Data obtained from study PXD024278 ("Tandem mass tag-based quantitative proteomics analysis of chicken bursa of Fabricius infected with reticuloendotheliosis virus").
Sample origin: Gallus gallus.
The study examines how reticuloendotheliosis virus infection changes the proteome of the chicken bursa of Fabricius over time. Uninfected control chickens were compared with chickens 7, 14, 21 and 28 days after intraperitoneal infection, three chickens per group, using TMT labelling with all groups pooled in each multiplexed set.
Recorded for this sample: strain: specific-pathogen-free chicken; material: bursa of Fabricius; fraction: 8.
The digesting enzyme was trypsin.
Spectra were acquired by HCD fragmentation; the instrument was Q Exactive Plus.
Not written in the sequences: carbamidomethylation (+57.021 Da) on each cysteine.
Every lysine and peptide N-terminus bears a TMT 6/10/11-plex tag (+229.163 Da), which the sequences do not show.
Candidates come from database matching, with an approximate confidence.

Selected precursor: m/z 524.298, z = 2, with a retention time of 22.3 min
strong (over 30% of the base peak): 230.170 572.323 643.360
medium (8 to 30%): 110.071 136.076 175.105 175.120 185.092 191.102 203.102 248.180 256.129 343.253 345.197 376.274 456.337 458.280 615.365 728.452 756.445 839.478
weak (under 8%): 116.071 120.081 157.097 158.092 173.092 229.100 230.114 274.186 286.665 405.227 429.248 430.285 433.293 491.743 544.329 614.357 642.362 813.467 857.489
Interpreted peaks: 643.360 = b4; 572.323 = b3; 230.170 = intact tag; 615.365 = a4; 756.445 = b5; 191.102 = y2; 458.280 = b2; 203.102 = int. TT; 345.197 = b1; 839.478 = b6-H2O; 185.092 = int. TT-H2O; 728.452 = a5; 173.092 = y2-H2O; 544.329 = a3; 430.285 = a2; 857.489 = b6
Sequences that fit:
1. DLNAITTA (prob. 0.99)
Molecular formula: C42[13C]4H79N10[15N]O16 | Explained intensity: 66% | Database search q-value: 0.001 | Measured neutral mass: 1046.581 Da